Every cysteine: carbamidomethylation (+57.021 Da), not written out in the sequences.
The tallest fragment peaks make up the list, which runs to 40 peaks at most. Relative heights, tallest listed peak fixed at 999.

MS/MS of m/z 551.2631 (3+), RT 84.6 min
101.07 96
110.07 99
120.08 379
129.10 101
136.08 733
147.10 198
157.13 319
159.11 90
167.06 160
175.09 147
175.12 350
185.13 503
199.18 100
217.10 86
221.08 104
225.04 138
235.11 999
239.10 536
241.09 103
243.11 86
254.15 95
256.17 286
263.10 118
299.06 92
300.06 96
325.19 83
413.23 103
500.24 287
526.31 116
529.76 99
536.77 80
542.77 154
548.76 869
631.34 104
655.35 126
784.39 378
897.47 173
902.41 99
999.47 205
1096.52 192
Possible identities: {"DFYSNQIEELHTR": "99%"}
PTMs: none
Molecular formula: C72H106N20O25
Calculated mass: 1650.7638 Da
Backbone bonds with an ion: 7 of 12
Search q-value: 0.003
Protein match: Trichohyalin-plectin-homology domain-containing protein (CHLRE_14g629200v5, A8IUX7)
Measured neutral mass: 1650.767 Da
Peak identities: Q immonium 101.07 | H immonium 110.07 | F immonium 120.08 | Y immonium 136.08 | y1 175.12 | a2 235.11 | b2 263.10 | y3 413.23 | int QIEE 500.24 | y4 526.31 | y5 655.35 | y6 784.39 | y7 897.47

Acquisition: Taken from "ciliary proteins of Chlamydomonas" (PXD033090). The material is from Chlamydomonas reinhardtii. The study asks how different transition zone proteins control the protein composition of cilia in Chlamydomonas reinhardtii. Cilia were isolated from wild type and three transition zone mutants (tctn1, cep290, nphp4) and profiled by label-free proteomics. Sample details: strain: 21gr (CC-1690, mt+); genotype: wild type; material: cilia. Protease for the digest: trypsin. Run on Q Exactive HF, fragmented with HCD.